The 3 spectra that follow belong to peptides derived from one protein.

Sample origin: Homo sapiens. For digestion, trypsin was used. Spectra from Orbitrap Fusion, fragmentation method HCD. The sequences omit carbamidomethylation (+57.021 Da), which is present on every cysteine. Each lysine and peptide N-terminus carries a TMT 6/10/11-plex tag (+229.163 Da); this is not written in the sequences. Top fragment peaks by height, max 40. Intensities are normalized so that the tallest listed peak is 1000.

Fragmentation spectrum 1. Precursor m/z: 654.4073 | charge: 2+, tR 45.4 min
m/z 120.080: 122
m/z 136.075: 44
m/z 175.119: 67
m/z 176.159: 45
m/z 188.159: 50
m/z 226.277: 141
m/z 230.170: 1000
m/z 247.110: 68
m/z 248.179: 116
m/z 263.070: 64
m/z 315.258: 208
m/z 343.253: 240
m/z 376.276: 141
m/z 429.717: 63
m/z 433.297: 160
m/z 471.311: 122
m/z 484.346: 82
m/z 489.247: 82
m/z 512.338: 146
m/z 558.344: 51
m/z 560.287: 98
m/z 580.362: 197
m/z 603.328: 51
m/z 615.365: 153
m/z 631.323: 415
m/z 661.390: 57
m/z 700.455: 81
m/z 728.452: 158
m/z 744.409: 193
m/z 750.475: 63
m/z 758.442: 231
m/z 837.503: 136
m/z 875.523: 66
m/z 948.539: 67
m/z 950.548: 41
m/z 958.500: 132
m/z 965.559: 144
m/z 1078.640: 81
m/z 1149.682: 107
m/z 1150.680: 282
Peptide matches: {"IQSGIFGK": 0.99}
Explained peaks: 120.080: imm(F), 230.170: intact tag, 315.258: a1, 343.253: b1, 376.276: y1, 433.297: y2, 471.311: b2, 558.344: b3, 580.362: y3, 615.365: b4, 700.455: a5, 728.452: b5, 750.475: y5, 837.503: y6, 875.523: b6, 948.539: y7-NH3, 965.559: y7

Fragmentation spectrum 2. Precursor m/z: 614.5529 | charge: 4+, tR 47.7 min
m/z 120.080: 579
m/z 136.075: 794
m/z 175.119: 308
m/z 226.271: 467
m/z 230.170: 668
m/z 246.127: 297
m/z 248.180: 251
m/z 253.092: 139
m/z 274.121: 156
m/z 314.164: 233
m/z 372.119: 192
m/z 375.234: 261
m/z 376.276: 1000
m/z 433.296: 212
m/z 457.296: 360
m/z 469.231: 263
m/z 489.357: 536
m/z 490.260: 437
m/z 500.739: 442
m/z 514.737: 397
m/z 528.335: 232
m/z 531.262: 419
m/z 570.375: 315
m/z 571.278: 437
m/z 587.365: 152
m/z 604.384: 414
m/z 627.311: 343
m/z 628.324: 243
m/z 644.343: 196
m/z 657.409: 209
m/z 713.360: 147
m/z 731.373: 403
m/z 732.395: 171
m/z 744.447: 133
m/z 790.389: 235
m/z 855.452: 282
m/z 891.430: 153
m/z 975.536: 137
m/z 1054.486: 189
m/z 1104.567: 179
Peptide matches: {"DGEISHCLLFYTYHDVTR": 0.99}
Explained peaks: 120.080: imm(F), 136.075: imm(Y), 175.119: y1, 230.170: intact tag, 246.127: CL-CO internal, 253.092: HD internal, 274.121: CL internal, 314.164: y5^2, 375.234: y3, 490.260: y4, 514.737: b7^2, 531.262: b3, 571.278: b8^2, 644.343: b4, 713.360: b5-H2O, 731.373: b5, 790.389: y6, 891.430: y7, 1054.486: y8

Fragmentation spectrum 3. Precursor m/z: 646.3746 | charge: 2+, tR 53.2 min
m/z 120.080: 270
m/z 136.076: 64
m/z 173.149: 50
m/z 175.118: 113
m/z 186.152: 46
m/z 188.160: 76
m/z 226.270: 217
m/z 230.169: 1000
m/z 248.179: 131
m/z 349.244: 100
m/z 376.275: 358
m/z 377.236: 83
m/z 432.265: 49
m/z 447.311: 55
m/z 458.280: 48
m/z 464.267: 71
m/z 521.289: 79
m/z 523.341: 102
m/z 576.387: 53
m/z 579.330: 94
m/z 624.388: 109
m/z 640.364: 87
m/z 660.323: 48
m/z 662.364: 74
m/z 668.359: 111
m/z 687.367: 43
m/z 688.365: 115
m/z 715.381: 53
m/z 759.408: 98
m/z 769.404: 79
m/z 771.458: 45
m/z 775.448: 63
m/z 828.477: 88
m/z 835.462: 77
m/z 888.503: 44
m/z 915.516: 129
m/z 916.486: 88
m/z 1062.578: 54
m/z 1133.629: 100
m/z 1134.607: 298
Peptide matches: {"FSGFTFK": 0.99}
Explained peaks: 120.080: imm(F), 230.169: intact tag, 349.244: a1, 376.275: y1, 377.236: b1, 464.267: b2, 521.289: b3, 523.341: y2, 624.388: y3, 640.364: a4, 668.359: b4, 769.404: b5, 771.458: y4, 828.477: y5, 915.516: y6

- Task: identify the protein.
  RecQ-like DNA helicase BLM (BLM, P54132).

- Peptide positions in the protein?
  FSGFTFK (32-38), DGEISHCLLFYTYHDVTR (983-1000), IQSGIFGK (1126-1133).

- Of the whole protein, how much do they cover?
  2%, that is 33 of 1417 residues.